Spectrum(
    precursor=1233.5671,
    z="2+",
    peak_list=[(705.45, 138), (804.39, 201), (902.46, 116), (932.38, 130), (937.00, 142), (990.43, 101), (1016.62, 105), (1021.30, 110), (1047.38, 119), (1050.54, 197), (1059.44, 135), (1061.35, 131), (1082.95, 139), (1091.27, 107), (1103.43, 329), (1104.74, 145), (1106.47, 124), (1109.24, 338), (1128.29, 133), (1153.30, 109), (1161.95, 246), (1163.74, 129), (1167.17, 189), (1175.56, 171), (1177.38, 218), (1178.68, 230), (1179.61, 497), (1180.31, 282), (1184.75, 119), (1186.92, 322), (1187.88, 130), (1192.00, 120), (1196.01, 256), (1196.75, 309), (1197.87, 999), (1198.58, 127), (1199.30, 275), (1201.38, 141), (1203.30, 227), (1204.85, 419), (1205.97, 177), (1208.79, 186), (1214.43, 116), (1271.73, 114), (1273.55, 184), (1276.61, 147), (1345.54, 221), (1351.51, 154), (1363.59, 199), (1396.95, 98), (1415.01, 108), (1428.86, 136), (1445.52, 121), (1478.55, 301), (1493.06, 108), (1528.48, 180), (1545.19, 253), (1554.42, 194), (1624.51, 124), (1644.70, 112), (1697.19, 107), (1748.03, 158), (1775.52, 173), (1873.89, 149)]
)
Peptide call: SSSSASSPSPLDSTAATQVQDASER
Match probability: 90%
Mods: none | Share of listed intensity explained: 18% | From protein: Resistance to phytophthora 1 (KP509_20G048800, A0A8T2SI89) | Organism: Ceratopteris richardii | Residues the ladder does not order: A5-S7, P8-L11, A15-T17, Q20-R25
Peak identities: 705.45 (y6) | 804.39 (y7) | 932.38 (y8) | 937.00 (y18^2+) | 1059.44 (y21^2+) | 1103.43 (b12) | 1175.56 (y11) | 1273.55 (b14-H2O) | 1276.61 (y12) | 1363.59 (y13) | 1478.55 (y14) | 1644.70 (b18-H2O)

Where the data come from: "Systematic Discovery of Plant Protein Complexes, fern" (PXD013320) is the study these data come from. The sample analysed here came from Ceratopteris richardii. Protease: trypsin. Spectrometer: Orbitrap Fusion. MS2 resolution: low (0.5 m/z tolerance).